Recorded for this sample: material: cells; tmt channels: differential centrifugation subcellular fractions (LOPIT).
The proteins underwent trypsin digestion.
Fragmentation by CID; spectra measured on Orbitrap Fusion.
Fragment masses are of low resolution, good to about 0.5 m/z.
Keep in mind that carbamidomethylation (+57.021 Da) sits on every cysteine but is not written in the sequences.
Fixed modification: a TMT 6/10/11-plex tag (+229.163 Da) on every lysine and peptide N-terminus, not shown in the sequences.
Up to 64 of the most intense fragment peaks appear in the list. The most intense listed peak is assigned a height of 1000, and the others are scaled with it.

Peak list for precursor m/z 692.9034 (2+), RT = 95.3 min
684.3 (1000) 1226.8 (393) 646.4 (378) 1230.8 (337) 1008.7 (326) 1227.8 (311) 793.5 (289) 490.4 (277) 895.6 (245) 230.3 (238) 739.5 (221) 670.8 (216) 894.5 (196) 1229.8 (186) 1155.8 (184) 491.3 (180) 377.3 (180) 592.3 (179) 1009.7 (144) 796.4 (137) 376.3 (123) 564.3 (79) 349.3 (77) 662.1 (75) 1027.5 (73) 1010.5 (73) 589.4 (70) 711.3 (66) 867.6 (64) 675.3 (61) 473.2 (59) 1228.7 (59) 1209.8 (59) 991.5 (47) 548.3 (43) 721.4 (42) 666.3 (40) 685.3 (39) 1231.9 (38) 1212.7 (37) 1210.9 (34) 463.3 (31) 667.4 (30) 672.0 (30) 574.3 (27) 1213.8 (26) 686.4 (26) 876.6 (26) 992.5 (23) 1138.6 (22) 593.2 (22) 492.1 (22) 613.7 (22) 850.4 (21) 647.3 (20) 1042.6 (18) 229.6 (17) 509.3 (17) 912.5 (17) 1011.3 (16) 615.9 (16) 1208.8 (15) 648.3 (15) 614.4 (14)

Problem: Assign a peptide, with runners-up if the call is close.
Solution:
1. FNTFGVNK - near certain, 99%

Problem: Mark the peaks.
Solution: 349.3 -> a1, 376.3 -> y1, 377.3 -> b1, 463.3 -> a2, 490.4 -> y2, 564.3 -> a3, 574.3 -> b3-H2O, 589.4 -> y3, 592.3 -> b3, 593.2 -> b3 13C, 646.4 -> y4, 647.3 -> y4 13C, 684.3 -> p-H2O^2, 711.3 -> a4, 721.4 -> b4-H2O, 739.5 -> b4, 793.5 -> y5, 796.4 -> b5, 867.6 -> a6, 876.6 -> y6-H2O, 894.5 -> y6, 895.6 -> b6, 1008.7 -> y7

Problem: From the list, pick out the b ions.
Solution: b1, b3, b4, b5 and b6.

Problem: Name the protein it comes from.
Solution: Ion-transporting P-type ATPase (PAPYR_761, A0ABQ8UUE7), residues 66 to 73.